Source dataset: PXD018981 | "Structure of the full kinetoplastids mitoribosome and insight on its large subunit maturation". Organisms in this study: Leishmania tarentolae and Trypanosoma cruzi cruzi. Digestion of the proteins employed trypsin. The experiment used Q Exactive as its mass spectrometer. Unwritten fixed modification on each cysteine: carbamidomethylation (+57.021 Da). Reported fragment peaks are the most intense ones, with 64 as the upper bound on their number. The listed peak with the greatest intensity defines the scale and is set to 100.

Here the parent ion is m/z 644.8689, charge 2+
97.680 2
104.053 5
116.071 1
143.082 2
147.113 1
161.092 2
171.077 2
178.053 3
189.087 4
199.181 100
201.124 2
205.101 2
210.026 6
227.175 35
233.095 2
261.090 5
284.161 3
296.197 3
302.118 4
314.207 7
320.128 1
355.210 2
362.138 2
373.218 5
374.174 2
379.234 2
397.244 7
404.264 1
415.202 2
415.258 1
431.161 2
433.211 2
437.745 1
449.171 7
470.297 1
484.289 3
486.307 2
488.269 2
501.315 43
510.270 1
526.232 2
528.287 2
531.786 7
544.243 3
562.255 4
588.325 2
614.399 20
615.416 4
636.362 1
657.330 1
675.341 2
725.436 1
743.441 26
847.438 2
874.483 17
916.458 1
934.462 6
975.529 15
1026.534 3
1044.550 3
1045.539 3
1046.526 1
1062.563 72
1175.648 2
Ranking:
* LISTMEIPTRK - 0.99
Monoisotopic mass: 1287.7221 Da; Precursor mass error: +0.9 ppm; Explained intensity: 88%; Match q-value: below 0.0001; Taxon: Leishmania tarentolae; Observed mass: 1287.723 Da; Stretches of unproven order: T9-R10
Marked peaks:
- 104.05: imm M
- 147.11: y1
- 161.09: int. ST-CO
- 171.08: int. ST-H2O
- 189.09: int. ST
- 199.18: a2
- 201.12: int. IS
- 205.10: int. TM-CO
- 227.18: b2
- 233.10: int. TM
- 261.09: int. ME
- 296.20: b3-H2O
- 302.12: int. STM-H2O
- 314.21: b3
- 320.13: int. STM
- 355.21: int. PTR
- 362.14: int. TME
- 374.17: int. MEI
- 397.24: b4-H2O
- 404.26: y3
- 415.26: b4
- 433.21: int. ISTM
- 437.75: y7^2
- 449.17: int. STME
- 484.29: y4-NH3
- 488.27: y8^2
- 501.32: y4
- 528.29: b5-H2O
- 531.79: y9^2
- 588.33: y10^2
- 614.40: y5
- 636.36: precursor-NH3^2
- 657.33: b6-H2O
- 675.34: b6
- 725.44: y6-H2O
- 743.44: y6
- 874.48: y7
- 975.53: y8
- 1044.55: y9-H2O
- 1045.54: y9-NH3
- 1062.56: y9
- 1175.65: y10